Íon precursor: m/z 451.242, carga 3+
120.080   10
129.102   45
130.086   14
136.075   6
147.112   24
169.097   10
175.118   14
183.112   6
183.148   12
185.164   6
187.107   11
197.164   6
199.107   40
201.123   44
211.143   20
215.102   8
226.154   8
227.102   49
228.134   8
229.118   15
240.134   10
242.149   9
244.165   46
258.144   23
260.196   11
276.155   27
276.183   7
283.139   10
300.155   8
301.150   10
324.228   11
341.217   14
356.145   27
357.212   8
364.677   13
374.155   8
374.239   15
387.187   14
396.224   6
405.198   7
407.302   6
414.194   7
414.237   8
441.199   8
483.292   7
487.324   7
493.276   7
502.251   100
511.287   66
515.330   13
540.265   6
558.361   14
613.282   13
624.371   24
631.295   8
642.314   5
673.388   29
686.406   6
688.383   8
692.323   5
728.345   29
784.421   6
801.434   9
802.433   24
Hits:
#1 DGKPLLPEPEEK (99%)
Mods: none | Formula: C60H98N14O21 | Calculated monoisotopic mass: 1350.7031 Da | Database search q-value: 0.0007 | Protein: Calpastatin (CAST, P20810) | Position in protein: 348-359 | Organism: Homo sapiens | Measured neutral mass: 1350.704 Da | Stretches of unproven order: D1-K3, P4-L5
Fragment annotation:
129.102 y1-H2O
130.086 y1-NH3
147.112 y1
258.144 y2-H2O
276.155 y2
283.139 b3-H2O
301.150 b3
324.228 internal PLL
356.145 internal EPE
364.677 y6²⁺
387.187 y3-H2O
405.198 y3
483.292 a5
493.276 b5-H2O
502.251 y4
511.287 b5
613.282 y5-H2O
624.371 b6
631.295 y5
728.345 y6

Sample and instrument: The biological source of the sample is Homo sapiens. Experimental condition: strain: OSU-CLL; material: cells; treatment: alkyne-tagged analog 19; time: 2 h; extract: click-chemistry biotin azide streptavidin pull-down, tryptic digest. Peptides were generated by digestion with trypsin. Instrument and fragmentation method: Orbitrap Fusion Lumos, HCD.